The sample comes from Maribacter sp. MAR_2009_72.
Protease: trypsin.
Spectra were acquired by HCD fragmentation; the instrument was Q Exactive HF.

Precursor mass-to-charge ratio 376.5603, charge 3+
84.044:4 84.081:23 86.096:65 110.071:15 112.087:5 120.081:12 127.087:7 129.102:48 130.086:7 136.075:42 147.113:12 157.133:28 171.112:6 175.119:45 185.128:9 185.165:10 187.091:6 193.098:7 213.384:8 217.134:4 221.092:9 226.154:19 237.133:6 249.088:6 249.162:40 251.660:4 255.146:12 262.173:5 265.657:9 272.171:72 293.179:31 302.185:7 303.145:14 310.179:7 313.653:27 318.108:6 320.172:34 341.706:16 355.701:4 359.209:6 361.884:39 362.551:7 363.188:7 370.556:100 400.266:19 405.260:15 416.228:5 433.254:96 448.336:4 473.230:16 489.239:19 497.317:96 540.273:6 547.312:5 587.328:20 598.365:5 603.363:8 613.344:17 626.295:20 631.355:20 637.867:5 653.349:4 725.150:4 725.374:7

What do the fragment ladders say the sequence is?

The uncharged mass of the precursor at m/z 376.5603 (3+) is 1126.659 Da.

We read the y series from the C-terminus, starting from water plus a proton (19.018):
y1 175.119: +156.101 = R
y2 272.171: +97.052 = P
y3 400.266: +128.095 = K
y4 497.317: +97.051 = P
y5 598.365: +101.048 = T
The gap from the last y ion to the whole peptide (MH+) is 529.30, which corresponds to a gap that this step does not resolve

Reading the b ions from the N-terminus, with a proton (1.007) as the start:
b2 320.172: +319.165 = a gap, perhaps R + Y
b3 433.254: +113.082 = L/I
b5 631.355: +198.101 = a gap, perhaps P + T

From b 433.254, y 598.365 and the neutral mass: 97.05 = P

That gives (319.165 Da)LPTPKPR; these steps do not settle the rest. Any L could be I.

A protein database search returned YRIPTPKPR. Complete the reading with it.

YR accounts for the 319.165 gap (calc. 319.164).
The peptide's calculated mass is 1126.661 Da.

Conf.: 99%
Annotation:
370.556	prec-H2O+++
433.254	b3
497.317	y4
272.171	y2
86.096	immonium L/I
175.119	y1
136.075	immonium Y
249.162	y4++
320.172	b2
84.081	immonium K-NH3
631.355	b5
400.266	y3
226.154	int. PK
613.344	b5-H2O
405.260	a3
303.145	b2-NH3
255.146	y2-NH3
265.657	b4++
603.363	a5
112.087	immonium R-NH3
598.365	y5
416.228	b3-NH3
355.701	b6-H2O++
217.134	b3++